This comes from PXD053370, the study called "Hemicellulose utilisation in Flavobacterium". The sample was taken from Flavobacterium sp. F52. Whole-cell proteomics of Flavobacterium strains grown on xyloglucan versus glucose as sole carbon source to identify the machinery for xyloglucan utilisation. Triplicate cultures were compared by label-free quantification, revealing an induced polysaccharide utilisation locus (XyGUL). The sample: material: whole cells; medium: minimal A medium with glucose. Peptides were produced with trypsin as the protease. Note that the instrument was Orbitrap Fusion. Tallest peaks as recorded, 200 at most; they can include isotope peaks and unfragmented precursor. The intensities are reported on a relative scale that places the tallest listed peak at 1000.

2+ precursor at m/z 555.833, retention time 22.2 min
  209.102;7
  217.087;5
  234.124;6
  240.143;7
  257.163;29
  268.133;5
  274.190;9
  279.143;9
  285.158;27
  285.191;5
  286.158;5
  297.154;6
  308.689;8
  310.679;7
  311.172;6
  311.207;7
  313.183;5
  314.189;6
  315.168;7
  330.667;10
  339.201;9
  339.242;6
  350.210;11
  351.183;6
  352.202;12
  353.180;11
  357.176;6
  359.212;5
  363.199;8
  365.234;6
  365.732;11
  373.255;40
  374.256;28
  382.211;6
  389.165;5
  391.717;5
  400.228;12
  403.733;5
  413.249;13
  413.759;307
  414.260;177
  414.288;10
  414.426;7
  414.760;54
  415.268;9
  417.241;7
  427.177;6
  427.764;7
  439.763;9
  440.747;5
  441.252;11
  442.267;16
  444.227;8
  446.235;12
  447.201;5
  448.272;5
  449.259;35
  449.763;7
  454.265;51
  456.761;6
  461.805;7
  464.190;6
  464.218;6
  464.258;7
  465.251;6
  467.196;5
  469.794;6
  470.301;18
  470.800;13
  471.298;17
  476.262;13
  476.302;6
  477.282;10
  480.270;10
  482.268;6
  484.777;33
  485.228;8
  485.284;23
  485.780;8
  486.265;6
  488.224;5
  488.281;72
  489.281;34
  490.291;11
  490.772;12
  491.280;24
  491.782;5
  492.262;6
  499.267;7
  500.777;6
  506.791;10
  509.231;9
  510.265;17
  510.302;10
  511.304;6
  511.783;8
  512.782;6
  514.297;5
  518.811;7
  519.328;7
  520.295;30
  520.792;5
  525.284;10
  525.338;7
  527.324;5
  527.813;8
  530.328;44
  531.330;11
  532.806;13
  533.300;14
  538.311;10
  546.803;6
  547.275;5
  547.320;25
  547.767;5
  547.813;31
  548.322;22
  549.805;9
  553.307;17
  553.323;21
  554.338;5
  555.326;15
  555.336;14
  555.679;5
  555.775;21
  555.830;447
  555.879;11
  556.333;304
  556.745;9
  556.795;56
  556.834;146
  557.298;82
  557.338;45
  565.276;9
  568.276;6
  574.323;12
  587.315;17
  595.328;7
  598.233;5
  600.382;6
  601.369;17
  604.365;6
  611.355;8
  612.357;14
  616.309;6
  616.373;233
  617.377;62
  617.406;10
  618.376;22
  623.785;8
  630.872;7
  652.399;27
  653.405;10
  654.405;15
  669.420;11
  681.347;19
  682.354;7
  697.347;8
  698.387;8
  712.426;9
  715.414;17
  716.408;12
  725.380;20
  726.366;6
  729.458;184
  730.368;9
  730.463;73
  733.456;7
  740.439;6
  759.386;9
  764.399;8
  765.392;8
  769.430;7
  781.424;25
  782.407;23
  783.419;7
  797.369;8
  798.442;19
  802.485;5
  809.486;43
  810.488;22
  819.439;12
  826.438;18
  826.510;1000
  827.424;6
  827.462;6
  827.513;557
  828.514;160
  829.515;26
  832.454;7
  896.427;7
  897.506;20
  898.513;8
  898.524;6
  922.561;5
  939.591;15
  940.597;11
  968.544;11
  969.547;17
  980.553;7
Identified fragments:
257.163	a3
274.190	y2
285.158	b3
308.689	y5 2+
365.234	y6 2+
373.255	y3
382.211	b4
413.759	y7 2+
414.260	y7 2+ isotope
414.760	y7 2+ 2nd isotope
442.267	int(KDVV)
454.265	int(PLKD)
470.301	y8 2+
470.800	y8 2+ isotope
477.282	b5-H2O
488.281	y4
489.281	y4 isotope
518.811	y9-NH3 2+
527.324	y9 2+
547.320	prec-NH3 2+
555.830	prec 2+
556.333	prec 2+ isotope
556.834	prec 2+ 2nd isotope
557.338	prec 2+ 3rd isotope
616.373	y5
617.377	y5 isotope
618.376	y5 2nd isotope
652.399	int(PLKDVV)
653.405	int(PLKDVV) isotope
712.426	y6-NH3
729.458	y6
730.463	y6 isotope
809.486	y7-NH3
810.488	y7-NH3 isotope
826.510	y7
827.513	y7 isotope
828.514	y7 2nd isotope
829.515	y7 3rd isotope
922.561	y8-NH3
939.591	y8
940.597	y8 isotope
Top hit: GNIPLKDVVR 0.99
Modifications: none | Calculated monoisotopic mass: 1109.6557 Da | Explained intensity: 71% | Bonds covered: 8 of 9 | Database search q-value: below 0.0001 | Residues whose order the peaks leave open: V9-R10